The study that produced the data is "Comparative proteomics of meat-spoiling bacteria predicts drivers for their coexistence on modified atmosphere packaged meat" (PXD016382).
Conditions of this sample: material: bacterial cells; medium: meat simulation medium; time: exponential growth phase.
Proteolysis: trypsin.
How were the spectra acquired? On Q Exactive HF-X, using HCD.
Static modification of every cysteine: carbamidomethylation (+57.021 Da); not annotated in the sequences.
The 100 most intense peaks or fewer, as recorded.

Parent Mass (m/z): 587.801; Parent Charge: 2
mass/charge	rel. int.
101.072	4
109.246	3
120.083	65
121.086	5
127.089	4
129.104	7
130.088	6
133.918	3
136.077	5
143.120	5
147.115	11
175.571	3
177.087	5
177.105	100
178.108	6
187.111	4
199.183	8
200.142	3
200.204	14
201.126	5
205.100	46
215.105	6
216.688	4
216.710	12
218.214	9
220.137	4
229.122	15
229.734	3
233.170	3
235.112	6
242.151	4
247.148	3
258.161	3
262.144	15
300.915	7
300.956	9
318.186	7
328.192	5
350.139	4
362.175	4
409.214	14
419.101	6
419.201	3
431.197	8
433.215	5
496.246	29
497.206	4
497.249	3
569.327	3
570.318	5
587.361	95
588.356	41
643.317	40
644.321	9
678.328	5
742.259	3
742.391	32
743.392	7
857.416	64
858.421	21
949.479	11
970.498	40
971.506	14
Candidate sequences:
1. GFLDVFSFDK, probability 99%
Elemental formula: C57H79N11O16
Matched intensity: 66%
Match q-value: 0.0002
Neutral mass: 1173.587 Da
Order not fixed by the main ion series: G1-F2
Fragment ions:
177.105 → a_2
120.083 → imm F
857.416 → y_7
205.100 → b_2
643.317 → y_5
970.498 → y_8
742.391 → y_6
496.246 → y_4
858.421 → y_7+i
262.144 → y_2
229.122 → LD internal
971.506 → y_8+i
409.214 → y_3
147.115 → y_1
644.321 → y_5+i
129.104 → y_1-18
318.186 → b_3
743.392 → y_6+i
235.112 → FS internal
178.108 → a_2+i
215.105 → DV internal
130.088 → y_1-17
433.215 → b_4
328.192 → LDV internal
121.086 → imm F+i
201.126 → LD-28 internal
350.139 → SFD internal
187.111 → DV-28 internal
362.175 → DVF internal
497.249 → y_4+i
247.148 → VF internal